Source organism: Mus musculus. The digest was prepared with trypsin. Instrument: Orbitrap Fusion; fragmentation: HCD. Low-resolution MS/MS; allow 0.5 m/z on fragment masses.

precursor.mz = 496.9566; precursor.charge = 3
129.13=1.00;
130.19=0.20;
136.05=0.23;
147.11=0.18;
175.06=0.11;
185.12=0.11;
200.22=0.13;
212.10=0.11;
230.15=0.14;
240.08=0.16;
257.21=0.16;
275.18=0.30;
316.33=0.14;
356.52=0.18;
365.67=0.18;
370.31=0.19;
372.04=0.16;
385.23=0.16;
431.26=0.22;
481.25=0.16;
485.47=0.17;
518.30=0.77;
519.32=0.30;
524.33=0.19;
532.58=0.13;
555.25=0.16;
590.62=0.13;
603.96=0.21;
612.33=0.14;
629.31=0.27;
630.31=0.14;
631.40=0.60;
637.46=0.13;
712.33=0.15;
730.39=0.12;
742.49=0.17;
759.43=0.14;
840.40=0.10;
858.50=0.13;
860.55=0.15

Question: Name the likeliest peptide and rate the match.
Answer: KQQLMTQISGVKK
Reliability: very high

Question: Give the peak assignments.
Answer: 147.11 y1; 275.18 y2; 431.26 y4; 518.30 y5; 631.40 y6; 316.33 y6^2+; 759.43 y7; 860.55 y8; 385.23 b3; 629.31 b5; 730.39 b6; 365.67 b6^2+; 858.50 b7; 240.08 b2-NH3; 481.25 b4-NH3; 612.33 b5-NH3; 712.33 b6-H2O; 840.40 b7-H2O; 129.13 y1-H2O or b2^2+; 257.21 b2 or y2-H2O; 519.32 y5 M+1; 630.31 b5 M+1

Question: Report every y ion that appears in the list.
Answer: y1, y2, y4, y5, y6, y7 and y8.

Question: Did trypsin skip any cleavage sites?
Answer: The enzyme failed to cut after K1 and K12, giving a count of 2.

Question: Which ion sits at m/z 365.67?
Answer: The ion b6^2+ accounts for m/z 365.67: the first 6 residues (KQQLMT), charge 2+.

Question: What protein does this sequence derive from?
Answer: Phosphodiesterase (Pde4b, B1AWC9), residues 301 to 313.